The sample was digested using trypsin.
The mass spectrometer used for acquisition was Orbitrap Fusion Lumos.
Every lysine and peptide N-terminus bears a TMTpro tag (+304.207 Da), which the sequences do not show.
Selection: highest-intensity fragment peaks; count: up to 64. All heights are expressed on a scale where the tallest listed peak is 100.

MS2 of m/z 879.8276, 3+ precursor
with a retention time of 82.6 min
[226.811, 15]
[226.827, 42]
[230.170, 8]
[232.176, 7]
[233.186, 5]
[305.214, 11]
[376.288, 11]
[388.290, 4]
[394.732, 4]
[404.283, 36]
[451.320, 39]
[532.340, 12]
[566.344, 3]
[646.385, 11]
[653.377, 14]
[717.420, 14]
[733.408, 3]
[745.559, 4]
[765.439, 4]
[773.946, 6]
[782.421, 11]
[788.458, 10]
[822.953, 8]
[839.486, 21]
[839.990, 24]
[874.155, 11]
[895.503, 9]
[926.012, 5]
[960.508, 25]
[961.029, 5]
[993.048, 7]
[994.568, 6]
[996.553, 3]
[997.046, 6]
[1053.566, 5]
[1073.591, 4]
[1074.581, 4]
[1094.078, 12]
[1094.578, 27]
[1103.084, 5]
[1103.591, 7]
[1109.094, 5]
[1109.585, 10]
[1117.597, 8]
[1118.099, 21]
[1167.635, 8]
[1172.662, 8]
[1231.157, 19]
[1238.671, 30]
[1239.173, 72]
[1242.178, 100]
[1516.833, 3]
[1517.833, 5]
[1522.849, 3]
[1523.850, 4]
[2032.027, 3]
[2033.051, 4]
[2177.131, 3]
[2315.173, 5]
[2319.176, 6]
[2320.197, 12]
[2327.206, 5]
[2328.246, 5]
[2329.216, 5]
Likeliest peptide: VQNAAGDIVSLRDVIESDK
How sure: 99%
Runners-up: -
PTMs: only the fixed ones
Chemical formula: C101[13C]14H195N27[15N]4O38
Calculated mass: 2636.4630 Da
Mass error: -0.8 ppm
Share of listed intensity explained: 47%
Bond coverage: 15 of 18
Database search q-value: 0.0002
Observed mass: 2636.461 Da
Matched peaks: whole tag (305.214) | a1 (376.288) | b1 (404.283) | y1 (451.320) | b2 (532.340) | y2 (566.344) | b3 (646.385) | y3 (653.377) | b4 (717.420) | y10^2+ (733.408) | y11-H2O^2+ (773.946) | y4 (782.421) | b5 (788.458) | y12^2+ (839.486) | y12^2+ M+1 (839.990) | parent-NH3^3+ (874.155) | y5 (895.503) | b7 (960.508) | y15^2+ (961.029) | b16^2+ (993.048) | y6 (994.568) | y16^2+ (996.553) | y16^2+ M+1 (997.046) | y17^2+ (1053.566) | b8 (1073.591) | b18^2+ (1094.078) | b18^2+ M+1 (1094.578) | y18-NH3^2+ (1109.094) | y7 (1109.585) | y18^2+ (1117.597) | b9 (1172.662)